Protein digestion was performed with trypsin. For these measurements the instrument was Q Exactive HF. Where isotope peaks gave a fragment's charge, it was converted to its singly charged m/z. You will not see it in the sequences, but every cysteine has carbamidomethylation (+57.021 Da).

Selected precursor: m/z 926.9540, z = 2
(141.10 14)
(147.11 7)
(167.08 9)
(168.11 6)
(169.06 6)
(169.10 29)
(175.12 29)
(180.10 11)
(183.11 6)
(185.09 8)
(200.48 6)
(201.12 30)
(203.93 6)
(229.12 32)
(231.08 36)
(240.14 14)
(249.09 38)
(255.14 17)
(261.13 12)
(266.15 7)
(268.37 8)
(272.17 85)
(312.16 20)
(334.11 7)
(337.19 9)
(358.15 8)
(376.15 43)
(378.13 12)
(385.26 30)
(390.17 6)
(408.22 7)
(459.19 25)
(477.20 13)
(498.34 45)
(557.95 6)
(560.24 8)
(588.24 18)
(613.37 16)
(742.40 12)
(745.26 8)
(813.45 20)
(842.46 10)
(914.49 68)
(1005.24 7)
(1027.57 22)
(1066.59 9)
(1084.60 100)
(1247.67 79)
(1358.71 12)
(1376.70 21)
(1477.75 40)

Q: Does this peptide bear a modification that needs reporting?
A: Yes: oxidation on M3.

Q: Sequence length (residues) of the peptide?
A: A total of 16 residues.

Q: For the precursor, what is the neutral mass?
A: Neutral mass: 1851.893 Da; formula: (m/z − 1.00728) × 2.

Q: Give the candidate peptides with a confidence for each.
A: DLM[Oxidation]TEYGLTAEDILPR
Assignment confidence: 0.99

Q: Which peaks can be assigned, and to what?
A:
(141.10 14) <unknown>
(147.11 7) <unknown>
(167.08 9) <unknown>
(168.11 6) <unknown>
(169.06 6) <unknown>
(169.10 29) <unknown>
(175.12 29) <y1+>
(180.10 11) <unknown>
(183.11 6) <unknown>
(185.09 8) <unknown>
(200.48 6) <unknown>
(201.12 30) <a2+>
(203.93 6) <unknown>
(229.12 32) <b2+>
(231.08 36) <M[Oxidation]T-H2O internal>
(240.14 14) <unknown>
(249.09 38) <M[Oxidation]T internal>
(255.14 17) <y2-NH3+>
(261.13 12) <LM[Oxidation] internal>
(266.15 7) <unknown>
(268.37 8) <unknown>
(272.17 85) <y2+>
(312.16 20) <b3-CH4SO+>
(334.11 7) <unknown>
(337.19 9) <unknown>
(358.15 8) <b3-H2O+>
(376.15 43) <b3+>
(378.13 12) <M[Oxidation]TE internal>
(385.26 30) <y3+>
(390.17 6) <unknown>
(408.22 7) <unknown>
(459.19 25) <b4-H2O+>
(477.20 13) <b4+>
(498.34 45) <y4+>
(557.95 6) <unknown>
(560.24 8) <unknown>
(588.24 18) <b5-H2O+>
(613.37 16) <y5+>
(742.40 12) <y6+>
(745.26 8) <unknown>
(813.45 20) <y7+>
(842.46 10) <unknown>
(914.49 68) <y8+>
(1005.24 7) <unknown>
(1027.57 22) <y9+>
(1066.59 9) <y10-H2O+>
(1084.60 100) <y10+>
(1247.67 79) <y11+>
(1358.71 12) <y12-H2O+>
(1376.70 21) <y12+>
(1477.75 40) <y13+>

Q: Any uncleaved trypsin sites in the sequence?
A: No.

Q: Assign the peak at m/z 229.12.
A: At m/z 229.12: b2+, corresponding to the first 2 residues (DL), charge 1+.